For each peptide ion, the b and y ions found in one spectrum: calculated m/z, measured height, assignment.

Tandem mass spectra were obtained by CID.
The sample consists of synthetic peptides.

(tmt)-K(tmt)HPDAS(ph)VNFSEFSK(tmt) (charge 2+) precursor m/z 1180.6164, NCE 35
376.276	120	y_1
463.308	50	y_2
544.285	10	y_7 2+
587.428	370	b_1
593.819	10	y_8 2+
610.376	110	y_3
637.339	10	b_7 2+
677.318	20	y_9 2+
724.487	440	b_2
739.419	40	y_4
767.895	30	b_9 2+
770.350	30	y_11 2+
811.411	30	b_10 2+
821.540	30	b_3
826.451	90	y_5
875.932	30	b_11 2+
887.406	40	y_13 2+
936.567	999	b_4
949.466	20	b_12 2+
973.519	70	y_6
992.982	160	b_13 2+
1007.604	200	b_5
1087.562	260	y_7
1186.631	70	y_8
1353.629	50	y_9
1387.714	20	b_8
1424.666	300	y_10
1534.782	20	b_9
1539.693	230	y_11
1636.746	130	y_12
1750.857	20	b_11
1773.805	40	y_13
1897.925	20	b_12
1984.957	20	b_13

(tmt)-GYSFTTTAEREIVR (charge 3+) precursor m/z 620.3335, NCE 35
175.119	40	y_1
274.187	30	y_2
287.192	30	b_1
336.711	150	y_5 2+
387.271	140	y_3
401.233	60	y_6 2+
436.751	40	y_7 2+
450.255	40	b_2
487.275	60	y_8 2+
516.314	120	y_4
537.287	180	b_3
588.323	519	y_10 2+
661.857	30	y_11 2+
672.415	160	y_5
684.355	250	b_4
705.373	50	y_12 2+
736.865	340	b_11 2+
785.403	270	b_5
786.904	90	y_13 2+
793.407	709	b_12 2+
801.458	30	y_6
842.941	999	b_13 2+
872.495	20	y_7
886.451	60	b_6
987.498	30	b_7
1058.536	70	b_8
1187.578	80	b_9

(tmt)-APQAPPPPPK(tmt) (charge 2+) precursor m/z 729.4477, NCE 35
301.207	210	b_1
376.276	70	y_1
382.747	80	y_5 2+
431.273	270	y_6 2+
466.792	20	y_7 2+
473.328	150	y_2
526.319	210	b_3
570.381	250	y_3
579.348	90	y_9 2+
597.356	999	b_4
667.434	739	y_4
694.409	90	b_5
764.487	280	y_5
791.461	30	b_6
861.540	739	y_6
888.514	20	b_7
932.577	60	y_7
1157.688	250	y_9

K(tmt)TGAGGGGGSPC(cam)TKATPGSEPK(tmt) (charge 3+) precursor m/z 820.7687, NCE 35
230.160	30	b_2 2+
345.205	10	y_4 2+
376.276	80	y_1
422.242	20	y_6 2+
459.313	100	b_2
472.766	50	y_7 2+
473.328	779	y_2
516.334	70	b_3
572.332	10	y_9 2+
602.371	50	y_3
689.403	80	y_4
701.414	20	b_6
723.372	400	b_14 2+
746.425	100	y_5
758.891	669	b_15 2+
794.914	230	y_13 2+
809.414	769	b_16 2+
815.457	20	b_8
843.477	999	y_6
886.452	70	b_18 2+
929.968	130	b_19 2+
944.525	200	y_7
959.511	10	b_10
972.986	110	y_19 2+
994.489	939	b_20 2+
1001.497	250	y_20 2+
1015.562	110	y_8
1043.015	20	b_21 2+
1052.021	40	y_21 2+
1056.564	40	b_11
1143.657	150	y_9
1244.705	20	y_10
1445.737	20	b_14
1516.774	20	b_15
1617.822	30	b_16
1987.970	10	b_20

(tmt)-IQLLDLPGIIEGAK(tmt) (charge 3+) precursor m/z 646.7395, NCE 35
343.254	10	b_1
373.734	61	y_5 2+
376.276	736	y_1
430.276	20	y_6 2+
447.313	353	y_2
504.334	999	y_3
507.313	192	y_8 2+
563.855	20	y_9 2+
584.397	20	b_3
621.369	10	y_10 2+
633.377	403	y_4
697.481	40	b_4
746.461	807	y_5
812.508	71	b_5
859.545	10	y_6
916.567	20	y_7
925.592	514	b_6
1013.619	20	y_8
1079.666	91	b_8
1192.750	172	b_9
1305.834	10	b_10

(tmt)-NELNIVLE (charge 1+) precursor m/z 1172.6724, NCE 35
344.213	20	b_1
473.297	100	y_4
586.340	110	b_3
700.383	460	b_4
813.467	709	b_5
912.535	999	b_6
1025.619	739	b_7

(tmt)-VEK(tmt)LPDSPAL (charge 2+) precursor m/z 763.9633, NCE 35
300.192	20	y_3
329.239	20	b_1
387.224	10	y_4
458.281	20	b_2
535.326	10	y_8 2+
570.855	999	b_6 2+
599.304	40	y_6
614.371	120	b_7 2+
662.897	30	b_8 2+
698.416	140	b_9 2+
712.388	10	y_7
815.539	30	b_3
928.623	70	b_4
1069.646	20	y_8
1140.703	30	b_6
1198.688	20	y_9
1227.735	30	b_7

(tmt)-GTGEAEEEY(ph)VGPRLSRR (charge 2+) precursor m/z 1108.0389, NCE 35
331.220	10	y_2
388.239	20	b_2
418.252	20	y_3
445.261	50	b_3
470.794	10	y_8 2+
531.336	50	y_4
574.303	410	b_4
592.308	20	y_9 2+
645.341	100	b_5
656.830	20	y_10 2+
687.437	30	y_5
721.351	60	y_11 2+
774.383	579	b_6
784.490	40	y_6
785.872	30	y_12 2+
821.391	140	y_13 2+
841.511	50	y_7
842.875	30	b_13 2+
885.912	80	y_14 2+
899.417	60	b_14 2+
903.426	809	b_7
914.423	130	y_15 2+
940.580	60	y_8
942.933	140	b_15 2+
964.947	160	y_16 2+
1020.983	579	b_16 2+
1032.468	999	b_8
1183.610	160	y_9
1275.498	30	b_9
1312.652	150	y_10
1374.566	60	b_10
1431.588	50	b_11
1441.695	140	y_11
1570.737	30	y_12
1641.774	110	y_13
1684.742	20	b_13
1797.826	10	b_14
1884.858	40	b_15

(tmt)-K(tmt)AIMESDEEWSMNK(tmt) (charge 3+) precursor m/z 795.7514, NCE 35
294.218	10	b_1 2+
329.736	40	b_2 2+
376.276	110	y_1
386.278	70	b_3 2+
447.739	10	y_5 2+
451.799	40	b_4 2+
490.319	200	y_2
516.320	160	b_5 2+
559.836	80	b_6 2+
587.428	20	b_1
617.349	679	b_7 2+
621.359	220	y_3
658.465	20	b_2
677.811	10	y_9 2+
681.871	370	b_8 2+
708.391	490	y_4
742.332	10	y_10 2+
746.392	999	b_9 2+
771.549	40	b_3
839.432	400	b_10 2+
882.948	320	b_11 2+
894.471	250	y_5
902.590	20	b_4
948.468	50	b_12 2+
1005.489	160	b_13 2+
1023.513	100	y_6
1031.632	30	b_5
1118.664	20	b_6
1152.556	100	y_7
1233.691	30	b_7
1267.583	10	y_8
1354.615	30	y_9
1362.734	20	b_8
1491.776	50	b_9
1614.698	10	y_11

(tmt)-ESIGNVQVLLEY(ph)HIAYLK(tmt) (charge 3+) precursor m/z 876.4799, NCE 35
326.715	20	y_3 2+
359.213	110	b_1
362.234	10	y_4 2+
376.276	659	y_1
418.776	20	y_5 2+
446.245	40	b_2
487.305	150	y_6 2+
489.360	460	y_2
559.329	90	b_3
608.820	200	y_7 2+
616.350	260	b_4
652.423	430	y_3
673.341	170	y_8 2+
723.460	999	y_4
729.883	440	y_9 2+
730.393	380	b_5
786.425	400	y_10 2+
829.462	300	b_6
835.960	360	y_11 2+
836.544	789	y_5
896.448	529	b_13 2+
899.989	70	y_12 2+
949.523	90	y_13 2+
952.990	639	b_14 2+
957.520	280	b_7
973.603	200	y_6
988.508	619	b_15 2+
1006.545	60	y_14 2+
1035.055	100	y_15 2+
1056.589	470	b_8
1070.040	320	b_16 2+
1091.597	40	y_16 2+
1126.582	410	b_17 2+
1135.113	70	y_17 2+
1169.673	330	b_9
1216.633	100	y_7
1282.757	170	b_10
1345.675	50	y_8
1411.799	150	b_11
1458.760	50	y_9
1571.844	40	y_10
1654.829	70	b_12
1670.912	10	y_11